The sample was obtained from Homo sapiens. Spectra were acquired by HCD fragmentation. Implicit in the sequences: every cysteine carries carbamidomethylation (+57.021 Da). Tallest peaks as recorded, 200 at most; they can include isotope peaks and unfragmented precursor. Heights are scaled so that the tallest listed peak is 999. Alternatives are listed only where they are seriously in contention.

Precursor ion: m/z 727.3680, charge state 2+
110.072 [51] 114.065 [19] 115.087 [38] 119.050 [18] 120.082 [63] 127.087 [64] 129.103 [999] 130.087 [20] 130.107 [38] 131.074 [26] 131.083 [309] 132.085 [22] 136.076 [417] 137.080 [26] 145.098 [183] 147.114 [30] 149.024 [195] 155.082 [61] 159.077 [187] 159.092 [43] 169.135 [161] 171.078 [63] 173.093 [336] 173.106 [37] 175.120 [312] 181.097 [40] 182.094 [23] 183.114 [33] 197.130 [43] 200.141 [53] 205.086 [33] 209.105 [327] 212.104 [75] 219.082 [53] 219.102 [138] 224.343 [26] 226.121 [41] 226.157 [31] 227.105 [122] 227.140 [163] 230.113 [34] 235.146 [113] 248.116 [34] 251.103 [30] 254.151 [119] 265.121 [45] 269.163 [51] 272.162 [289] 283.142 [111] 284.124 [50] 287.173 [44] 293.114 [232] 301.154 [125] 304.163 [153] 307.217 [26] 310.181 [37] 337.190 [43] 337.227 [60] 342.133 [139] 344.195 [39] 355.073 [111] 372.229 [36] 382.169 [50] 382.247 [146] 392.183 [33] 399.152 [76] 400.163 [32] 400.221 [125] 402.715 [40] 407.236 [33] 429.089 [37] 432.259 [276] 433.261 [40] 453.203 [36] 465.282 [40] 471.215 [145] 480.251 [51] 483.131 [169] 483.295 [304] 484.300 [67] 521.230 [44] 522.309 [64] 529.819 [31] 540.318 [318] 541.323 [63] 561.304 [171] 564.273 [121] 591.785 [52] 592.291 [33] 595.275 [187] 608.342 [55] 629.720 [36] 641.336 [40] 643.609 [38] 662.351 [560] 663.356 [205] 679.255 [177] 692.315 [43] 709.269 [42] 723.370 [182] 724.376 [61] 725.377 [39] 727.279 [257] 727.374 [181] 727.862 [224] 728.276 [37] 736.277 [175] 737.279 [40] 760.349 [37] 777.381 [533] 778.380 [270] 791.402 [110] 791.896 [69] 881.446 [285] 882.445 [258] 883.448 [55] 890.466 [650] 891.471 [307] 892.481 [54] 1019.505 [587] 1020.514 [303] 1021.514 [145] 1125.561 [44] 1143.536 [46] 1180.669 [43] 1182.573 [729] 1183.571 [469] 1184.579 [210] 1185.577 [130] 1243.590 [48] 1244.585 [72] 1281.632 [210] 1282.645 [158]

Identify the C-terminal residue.
It is arginine (R).

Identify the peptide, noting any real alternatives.
TAVYELDTEKER (99%)

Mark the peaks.
175.120 y1 | 304.163 y2 | 432.259 y3 | 561.304 y4 | 662.351 y5 | 777.381 y6 | 890.466 y7 | 1019.505 y8 | 1182.573 y9 | 591.785 y9^2 | 1281.632 y10 | 173.093 b2 | 272.162 b3 | 564.273 b5 | 760.349 y6-NH3 | 155.082 b2-H2O | 254.151 b3-H2O | 145.098 a2 | 265.121 int YE-CO | 293.114 int YE | 392.183 int VYE | 521.230 int YELD | 136.076 Imm-Y | 137.080 Imm-Y+i | 433.261 y3+i | 592.291 y9^2+i | 663.356 y5+i | 778.380 y6+i | 891.471 y7+i | 892.481 y7+2i | 1020.514 y8+i | 1021.514 y8+2i | 1183.571 y9+i | 1184.579 y9+2i | 1185.577 y9+3i | 1282.645 y10+i

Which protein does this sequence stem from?
E3 ubiquitin-protein ligase RNF113A (RNF113A, O15541), residues 117 to 128.

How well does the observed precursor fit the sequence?
Since the calculated m/z is 727.3621, the error works out to +8.1 ppm.

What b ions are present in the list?
b2, b3 and b5.

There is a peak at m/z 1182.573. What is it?
You are looking at y9 at m/z 1182.573, which corresponds to the last 9 residues (YELDTEKER), charge 1+.